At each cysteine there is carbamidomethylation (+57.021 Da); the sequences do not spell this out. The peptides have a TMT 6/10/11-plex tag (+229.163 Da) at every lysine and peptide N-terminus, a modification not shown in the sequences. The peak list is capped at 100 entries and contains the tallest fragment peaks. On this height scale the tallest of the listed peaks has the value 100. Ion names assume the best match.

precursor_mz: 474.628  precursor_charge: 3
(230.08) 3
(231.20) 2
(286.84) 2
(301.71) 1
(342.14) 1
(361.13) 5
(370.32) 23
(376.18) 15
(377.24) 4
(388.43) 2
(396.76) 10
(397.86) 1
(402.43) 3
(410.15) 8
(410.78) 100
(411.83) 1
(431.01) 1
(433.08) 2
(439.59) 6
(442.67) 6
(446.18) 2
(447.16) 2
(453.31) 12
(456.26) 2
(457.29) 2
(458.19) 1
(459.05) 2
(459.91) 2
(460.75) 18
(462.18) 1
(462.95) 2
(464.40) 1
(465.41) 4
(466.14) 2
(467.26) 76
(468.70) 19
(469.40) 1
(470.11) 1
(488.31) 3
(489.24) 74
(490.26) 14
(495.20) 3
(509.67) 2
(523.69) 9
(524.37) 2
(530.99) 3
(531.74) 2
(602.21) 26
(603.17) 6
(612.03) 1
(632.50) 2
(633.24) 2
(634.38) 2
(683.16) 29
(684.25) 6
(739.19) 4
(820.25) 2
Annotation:
376.18	y(1) +K
489.24	y(2) +I
602.21	y(3) +I
370.32	y(4)++ +H
361.13	b(1) +M
683.16	b(4) +PPQ
410.78	b(5)++ +H
467.26	b(6)++ +I
523.69	b(7)++ +I
468.70	precursor-H2O+++
377.24	y(1) isotope
490.26	y(2) isotope
603.17	y(3) isotope
684.25	b(4) isotope
Likeliest peptide: MPPQHIIK [99%]
Mods: only the fixed ones; Formula: C60[13C]8H114N14[15N]2O14S; Monoisotopic mass: 1420.8630 Da; Explained intensity: 75%; Bond coverage: 5 of 7; Protein's organism: Mus musculus; Measured neutral mass: 1420.862 Da

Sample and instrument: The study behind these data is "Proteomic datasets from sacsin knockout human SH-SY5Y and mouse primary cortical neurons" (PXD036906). Species sampled: Mus musculus. The proteins had been digested by trypsin. Fragmentation mode: CID. Fragment tolerance: 0.5 m/z.